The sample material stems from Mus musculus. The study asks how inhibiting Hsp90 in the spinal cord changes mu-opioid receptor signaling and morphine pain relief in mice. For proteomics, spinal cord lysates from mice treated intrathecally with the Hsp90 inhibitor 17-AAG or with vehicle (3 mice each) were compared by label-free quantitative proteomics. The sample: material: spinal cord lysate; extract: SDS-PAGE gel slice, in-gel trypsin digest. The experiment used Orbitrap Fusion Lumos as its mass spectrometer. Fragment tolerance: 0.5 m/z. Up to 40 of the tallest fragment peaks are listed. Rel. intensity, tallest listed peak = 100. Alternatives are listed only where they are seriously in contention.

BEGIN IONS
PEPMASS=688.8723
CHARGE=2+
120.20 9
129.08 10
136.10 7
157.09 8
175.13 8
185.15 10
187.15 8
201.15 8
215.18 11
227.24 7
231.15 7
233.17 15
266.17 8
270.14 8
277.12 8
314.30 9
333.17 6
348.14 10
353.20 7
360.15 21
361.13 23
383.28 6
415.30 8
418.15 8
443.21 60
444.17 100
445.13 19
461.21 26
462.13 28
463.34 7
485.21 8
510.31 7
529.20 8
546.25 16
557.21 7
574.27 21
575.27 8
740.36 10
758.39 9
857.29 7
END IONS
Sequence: LAEM[Oxidation]LPSVSSILT
Estimated confidence: 0.99
Close rivals: none found
Modified residues: oxidation on M4
Error: +2.3 ppm
Cleavages seen: 7 of 12
Taxon: Mus musculus
Residues the ladder does not order: L1-A2, P6-S7, V8-I11
Fragment matches: 444.17 [b4-NH3], 443.21 [b4-H2O], 461.21 [b4], 574.27 [b5], 445.13 [b4-NH3 13C], 546.25 [a5], 233.17 [y2], 215.18 [y2-H2O], 740.36 [b7-H2O], 185.15 [b2], 120.20 [y1], 758.39 [b7], 314.30 [b3], 415.30 [y4-H2O], 575.27 [b5 13C], 157.09 [a2]